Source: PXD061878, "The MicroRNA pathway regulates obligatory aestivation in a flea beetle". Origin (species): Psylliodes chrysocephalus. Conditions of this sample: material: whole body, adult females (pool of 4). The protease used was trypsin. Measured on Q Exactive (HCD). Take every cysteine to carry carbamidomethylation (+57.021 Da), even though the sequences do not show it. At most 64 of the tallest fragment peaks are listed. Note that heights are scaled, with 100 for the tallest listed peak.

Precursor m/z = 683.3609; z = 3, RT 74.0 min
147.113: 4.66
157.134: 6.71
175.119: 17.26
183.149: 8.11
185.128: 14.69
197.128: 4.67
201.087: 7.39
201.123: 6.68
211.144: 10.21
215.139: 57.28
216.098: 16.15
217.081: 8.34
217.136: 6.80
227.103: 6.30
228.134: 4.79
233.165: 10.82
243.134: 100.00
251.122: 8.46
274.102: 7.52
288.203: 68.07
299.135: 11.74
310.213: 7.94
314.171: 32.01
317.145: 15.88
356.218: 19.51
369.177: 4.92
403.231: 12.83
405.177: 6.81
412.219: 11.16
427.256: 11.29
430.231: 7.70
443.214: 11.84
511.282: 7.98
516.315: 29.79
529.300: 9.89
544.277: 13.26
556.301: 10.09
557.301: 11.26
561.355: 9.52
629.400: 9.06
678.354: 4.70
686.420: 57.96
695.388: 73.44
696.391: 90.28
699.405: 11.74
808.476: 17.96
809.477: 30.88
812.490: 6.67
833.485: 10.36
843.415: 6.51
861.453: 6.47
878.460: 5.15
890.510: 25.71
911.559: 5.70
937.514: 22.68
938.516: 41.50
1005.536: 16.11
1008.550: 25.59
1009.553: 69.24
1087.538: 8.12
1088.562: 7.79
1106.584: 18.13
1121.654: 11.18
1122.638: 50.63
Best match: TNTIVQEGVTDGFGIIDIR
Chance of being right: 0.99
Mods: none
Elemental formula: C89H146N24O31
Calculated monoisotopic mass: 2047.0586 Da
Bonds covered: 15 of 18
Neutral mass: 2047.061 Da
Stretches of unproven order: T1-N2, Q6-G8
Matched peaks:
y2 288.203
y6 686.420
y4 516.315
y8 890.510
y10 1106.584
y1 175.119
b2 216.098
y9 1005.536
b3 317.145
y3 403.231
b3-18 299.135
b4-18 412.219
y7 833.485
b5 529.300
y5 629.400
b5-18 511.282
b4 430.231
internal TDG 274.102
b8 843.415
Another precursor seems to contribute: LEIAEIPYFIR (2+, m/z 682.39): b2 243.134, b3 356.218, b4 427.256, b5 556.301, y5 695.388, y6 808.476, y7 937.514, y8 1008.550